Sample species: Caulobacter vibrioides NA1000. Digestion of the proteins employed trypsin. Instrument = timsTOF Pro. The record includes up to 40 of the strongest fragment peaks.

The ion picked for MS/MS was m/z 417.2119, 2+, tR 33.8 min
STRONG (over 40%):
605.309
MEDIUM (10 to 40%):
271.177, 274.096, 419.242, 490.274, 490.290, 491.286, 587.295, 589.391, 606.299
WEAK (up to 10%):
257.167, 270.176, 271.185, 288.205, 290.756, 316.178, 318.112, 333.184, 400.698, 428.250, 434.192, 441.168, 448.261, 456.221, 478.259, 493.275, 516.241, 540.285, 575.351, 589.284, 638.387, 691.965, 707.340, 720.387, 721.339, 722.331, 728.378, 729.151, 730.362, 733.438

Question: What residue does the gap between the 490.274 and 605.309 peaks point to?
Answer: The observed gap, 115.035, agrees with the residue mass of aspartate (D), 115.027.

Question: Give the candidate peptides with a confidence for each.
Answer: DLDAMLR
Certainty: confident, 98%

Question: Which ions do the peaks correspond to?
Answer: y2-NH3 = 271.18, y2 = 288.21, int DAM = 318.11, y3 = 419.24, y4 = 490.27, y5-H2O = 587.30, y5 = 605.31

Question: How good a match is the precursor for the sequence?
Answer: The calculated m/z comes out at 417.2129, for an error of -2.4 ppm.